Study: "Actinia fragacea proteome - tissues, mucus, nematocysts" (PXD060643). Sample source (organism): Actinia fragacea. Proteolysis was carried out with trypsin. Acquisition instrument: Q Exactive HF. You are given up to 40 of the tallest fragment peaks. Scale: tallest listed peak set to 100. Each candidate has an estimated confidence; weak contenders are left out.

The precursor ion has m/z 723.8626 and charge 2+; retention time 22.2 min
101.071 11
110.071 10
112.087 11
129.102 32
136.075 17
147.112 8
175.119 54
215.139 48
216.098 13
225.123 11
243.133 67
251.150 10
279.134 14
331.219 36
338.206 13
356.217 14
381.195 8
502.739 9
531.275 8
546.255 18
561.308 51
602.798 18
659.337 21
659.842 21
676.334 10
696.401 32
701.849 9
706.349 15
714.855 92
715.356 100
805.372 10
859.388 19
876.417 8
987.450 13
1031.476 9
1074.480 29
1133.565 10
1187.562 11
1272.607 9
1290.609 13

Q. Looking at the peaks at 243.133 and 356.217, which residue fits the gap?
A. Subtraction gives 113.084, which matches the residue mass of leucine or isoleucine (L/I) (113.084).

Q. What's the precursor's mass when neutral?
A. Take the m/z, subtract 1.00728, multiply what remains by 2, and you get 1445.711 Da.

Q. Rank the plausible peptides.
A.
#1 ELLSQAEDTERR (0.99)

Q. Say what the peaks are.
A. 175.119 -> y1, 331.219 -> y2, 561.308 -> y4, 676.334 -> y5, 805.372 -> y6, 876.417 -> y7, 502.739 -> y8^2+, 546.255 -> y9^2+, 602.798 -> y10^2+, 659.337 -> y11^2+, 243.133 -> b2, 356.217 -> b3, 987.450 -> b9, 1272.607 -> b11, 859.388 -> y7-NH3, 1074.480 -> y9-NH3, 1187.562 -> y10-NH3, 225.123 -> b2-H2O, 338.206 -> b3-H2O, 215.139 -> a2, 714.855 -> precursor-H2O^2+, 216.098 -> int(SQ), 101.071 -> imm. Q, 112.087 -> imm. R-NH3, 659.842 -> y11^2+ isotope, 715.356 -> precursor-H2O^2+ isotope

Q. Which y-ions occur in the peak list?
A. y1, y2, y4, y5, y6, y7, y8, y9, y10 and y11.

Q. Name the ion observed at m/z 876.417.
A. The signal at m/z 876.417 is annotated y7: the last 7 residues (AEDTERR), charge 1+.

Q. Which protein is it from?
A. Tropomyosin-2-like (LOC116295717, A0A6P8I3W1, Actinia tenebrosa), residues 200 to 211.

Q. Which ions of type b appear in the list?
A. b2, b3, b9 and b11.